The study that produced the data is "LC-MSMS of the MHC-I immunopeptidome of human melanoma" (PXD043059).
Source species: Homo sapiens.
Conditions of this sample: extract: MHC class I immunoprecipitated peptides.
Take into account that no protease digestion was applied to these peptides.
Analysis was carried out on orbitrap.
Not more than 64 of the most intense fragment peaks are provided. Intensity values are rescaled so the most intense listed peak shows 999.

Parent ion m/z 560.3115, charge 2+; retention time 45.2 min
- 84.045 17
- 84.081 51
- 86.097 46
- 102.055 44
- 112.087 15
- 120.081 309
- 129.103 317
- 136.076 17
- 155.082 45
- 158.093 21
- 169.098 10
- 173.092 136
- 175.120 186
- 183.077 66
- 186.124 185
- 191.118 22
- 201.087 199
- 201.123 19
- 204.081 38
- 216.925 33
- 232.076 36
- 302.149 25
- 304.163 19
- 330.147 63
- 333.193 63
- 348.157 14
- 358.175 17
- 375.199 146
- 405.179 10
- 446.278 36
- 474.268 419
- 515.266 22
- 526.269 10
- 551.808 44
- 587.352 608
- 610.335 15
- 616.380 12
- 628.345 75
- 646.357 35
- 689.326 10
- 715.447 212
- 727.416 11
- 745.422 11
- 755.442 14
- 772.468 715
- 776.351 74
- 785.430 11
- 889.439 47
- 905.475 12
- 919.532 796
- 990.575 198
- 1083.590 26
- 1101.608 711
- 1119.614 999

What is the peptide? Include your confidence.
EAFGKIVAER, very strong

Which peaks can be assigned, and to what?
- imm E-H2O, 84.05
- imm K-NH3, 84.08
- imm L/I, 86.10
- a(1), 102.06
- imm R-NH3, 112.09
- imm F, 120.08
- y(1)-NH3, 158.09
- a(2), 173.09
- y(1), 175.12
- b(2)-H2O, 183.08
- internal-GK, 186.12
- b(2), 201.09
- y(2), 304.16
- b(3)-H2O, 330.15
- internal-FGK, 333.19
- b(3), 348.16
- y(3)-NH3, 358.18
- y(3), 375.20
- b(4), 405.18
- internal-FGKI, 446.28
- y(4), 474.27
- b(5)-H2O, 515.27
- y(5), 587.35
- b(6)-H2O, 628.35
- b(6), 646.36
- y(6), 715.45
- b(7)-H2O, 727.42
- b(7), 745.42
- y(7)-NH3, 755.44
- y(7), 772.47
- y(8), 919.53
- y(9), 990.58
- parent, 1119.61

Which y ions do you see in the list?
y1, y2, y3, y4, y5, y6, y7, y8 and y9.

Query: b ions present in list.
b2, b3, b4, b6 and b7.